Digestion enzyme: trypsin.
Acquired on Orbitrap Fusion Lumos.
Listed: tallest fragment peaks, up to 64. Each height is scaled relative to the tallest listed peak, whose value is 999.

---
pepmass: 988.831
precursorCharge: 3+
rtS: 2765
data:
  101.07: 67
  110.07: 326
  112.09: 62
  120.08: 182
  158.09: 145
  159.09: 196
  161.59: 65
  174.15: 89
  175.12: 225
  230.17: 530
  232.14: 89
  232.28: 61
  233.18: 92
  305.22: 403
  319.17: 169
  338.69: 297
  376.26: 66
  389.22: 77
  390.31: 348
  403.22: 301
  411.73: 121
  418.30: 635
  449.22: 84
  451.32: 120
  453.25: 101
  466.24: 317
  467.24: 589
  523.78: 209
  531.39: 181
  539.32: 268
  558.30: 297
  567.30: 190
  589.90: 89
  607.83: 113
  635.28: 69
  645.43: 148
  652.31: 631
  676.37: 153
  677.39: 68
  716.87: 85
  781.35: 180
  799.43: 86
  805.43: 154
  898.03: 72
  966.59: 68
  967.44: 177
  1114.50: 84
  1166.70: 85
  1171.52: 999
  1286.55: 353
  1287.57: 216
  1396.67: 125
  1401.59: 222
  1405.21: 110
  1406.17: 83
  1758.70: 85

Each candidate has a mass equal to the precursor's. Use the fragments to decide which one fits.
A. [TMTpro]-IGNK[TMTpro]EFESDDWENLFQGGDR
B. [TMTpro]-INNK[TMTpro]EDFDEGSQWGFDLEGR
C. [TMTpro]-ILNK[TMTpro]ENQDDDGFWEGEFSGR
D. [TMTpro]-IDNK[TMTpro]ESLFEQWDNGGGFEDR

Choice C ([TMTpro]-ILNK[TMTpro]ENQDDDGFWEGEFSGR). The b and y ions that match come to 2 for A, 3 for B, 15 for C and 2 for D.

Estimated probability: 99%
Fragment ions: imm. Q (101.07); imm. R-NH3 (112.09); imm. F (120.08); y1-NH3 (158.09); imm. W (159.09); y1 (175.12); y2 (232.14); whole tag (305.22); y3 (319.17); a1 (390.31); b1 (418.30); y4-NH3 (449.22); y4 (466.24); b2 (531.39); y6-NH3 (635.28); b3 (645.43); y6 (652.31); y7 (781.35); y8 (967.44); y9 (1114.50); y10 (1171.52); y11 (1286.55); y12 (1401.59); y15 (1758.70)